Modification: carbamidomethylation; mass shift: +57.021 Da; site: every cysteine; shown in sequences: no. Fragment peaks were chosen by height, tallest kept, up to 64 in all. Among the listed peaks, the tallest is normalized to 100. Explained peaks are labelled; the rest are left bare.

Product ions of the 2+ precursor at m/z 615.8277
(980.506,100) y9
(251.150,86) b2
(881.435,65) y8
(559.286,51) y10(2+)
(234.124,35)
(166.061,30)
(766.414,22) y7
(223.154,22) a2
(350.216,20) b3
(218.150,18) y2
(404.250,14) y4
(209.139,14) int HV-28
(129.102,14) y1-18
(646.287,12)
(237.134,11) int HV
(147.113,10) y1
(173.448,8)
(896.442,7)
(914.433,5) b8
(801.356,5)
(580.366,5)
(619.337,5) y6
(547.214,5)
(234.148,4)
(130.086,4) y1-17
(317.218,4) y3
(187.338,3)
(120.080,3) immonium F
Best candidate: IHVDFSQSVAK [almost certain]
PTMs: none | Elemental formula: C55H87N15O17 | Error: +0.3 ppm | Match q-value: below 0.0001 | Protein match: Peptidyl-prolyl cis-trans isomerase-like 4 (PPIL4, Q8WUA2) | Precursor neutral mass: 1229.641 Da

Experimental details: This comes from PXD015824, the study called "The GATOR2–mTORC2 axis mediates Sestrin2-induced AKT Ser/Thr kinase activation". Species of origin: Homo sapiens. The sample: strain: HepG2; material: cell lysate; extract: anti-Flag pull-down; time: 24 h after adenovirus. Cleavage enzyme: trypsin. The fragmentation method was HCD, and the measurements were made on Orbitrap Fusion.